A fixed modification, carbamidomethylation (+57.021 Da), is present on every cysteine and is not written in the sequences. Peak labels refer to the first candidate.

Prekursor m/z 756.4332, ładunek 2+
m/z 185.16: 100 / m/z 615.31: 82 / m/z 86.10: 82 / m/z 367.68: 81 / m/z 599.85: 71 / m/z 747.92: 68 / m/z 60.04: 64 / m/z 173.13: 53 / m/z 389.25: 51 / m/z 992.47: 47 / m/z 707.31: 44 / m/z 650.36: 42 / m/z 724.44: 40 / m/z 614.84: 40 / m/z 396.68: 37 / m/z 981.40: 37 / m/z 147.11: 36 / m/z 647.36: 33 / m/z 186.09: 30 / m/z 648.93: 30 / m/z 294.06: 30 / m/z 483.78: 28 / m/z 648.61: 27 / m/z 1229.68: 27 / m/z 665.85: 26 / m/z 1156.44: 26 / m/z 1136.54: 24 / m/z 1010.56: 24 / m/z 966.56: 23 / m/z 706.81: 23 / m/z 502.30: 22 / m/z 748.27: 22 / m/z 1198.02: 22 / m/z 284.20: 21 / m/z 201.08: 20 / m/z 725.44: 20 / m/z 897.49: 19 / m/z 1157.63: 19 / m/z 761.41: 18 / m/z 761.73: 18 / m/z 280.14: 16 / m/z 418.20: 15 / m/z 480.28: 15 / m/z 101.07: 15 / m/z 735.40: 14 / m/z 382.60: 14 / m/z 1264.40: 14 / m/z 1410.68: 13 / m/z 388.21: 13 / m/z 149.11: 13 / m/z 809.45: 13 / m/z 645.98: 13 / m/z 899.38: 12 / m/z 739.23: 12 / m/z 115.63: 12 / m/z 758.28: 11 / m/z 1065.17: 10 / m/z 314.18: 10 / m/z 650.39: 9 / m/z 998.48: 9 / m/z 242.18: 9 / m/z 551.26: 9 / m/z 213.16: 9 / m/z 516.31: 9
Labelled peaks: {"147.11": "y(1) +K", "389.25": "y(3) +NK", "897.49": "y(8)", "1010.56": "y(9) +L", "1157.63": "y(10) +F", "614.84": "y(11)^2 +A", "650.36": "y(12)^2 +A", "213.16": "b(2) +VL", "284.20": "b(3) +A", "502.30": "b(5) +AF", "809.45": "b(8) +LHG", "185.16": "a(2)", "747.92": "precursor-NH3^2", "60.04": "imm. S", "86.10": "imm. L/I"}
Candidates, best first:
1) VLAAFLHGISNNKK [0.99]
Modified residues: none
Error: -6.7 ppm
Intensity explained: 34%

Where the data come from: For digestion, trypsin was used. Peptide fragmentation: CID.